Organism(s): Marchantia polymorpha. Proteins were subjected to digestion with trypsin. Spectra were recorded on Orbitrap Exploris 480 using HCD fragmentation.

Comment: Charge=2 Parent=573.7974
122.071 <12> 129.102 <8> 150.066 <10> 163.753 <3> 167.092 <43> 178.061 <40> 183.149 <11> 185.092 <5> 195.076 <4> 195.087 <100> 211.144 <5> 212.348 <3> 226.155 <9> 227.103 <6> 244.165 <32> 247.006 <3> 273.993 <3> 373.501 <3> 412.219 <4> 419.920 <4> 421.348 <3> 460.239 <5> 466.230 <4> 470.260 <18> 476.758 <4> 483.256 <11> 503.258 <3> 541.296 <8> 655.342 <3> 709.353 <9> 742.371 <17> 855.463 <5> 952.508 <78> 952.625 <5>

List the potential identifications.
GHPLSNAPEPK
Reliability: very strong
Competing matches: none

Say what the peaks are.
129.102  y1-H2O
167.092  a2
183.149  internal PL-CO
195.087  b2
211.144  internal PL
226.155  y2-H2O
227.103  internal PE
244.165  y2
412.219  internal PLSN
470.260  y4
476.758  y9^2+
483.256  internal PLSNA
541.296  y5
655.342  y6
742.371  y7
855.463  y8
952.508  y9

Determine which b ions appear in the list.
b2.

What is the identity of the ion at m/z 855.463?
The peak at m/z 855.463 is the ion y8, which here means the last 8 residues (LSNAPEPK), charge 1+.

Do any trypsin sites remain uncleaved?
Count: 0.

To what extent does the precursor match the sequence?
Since the calculated m/z is 573.7987, the error works out to -2.3 ppm.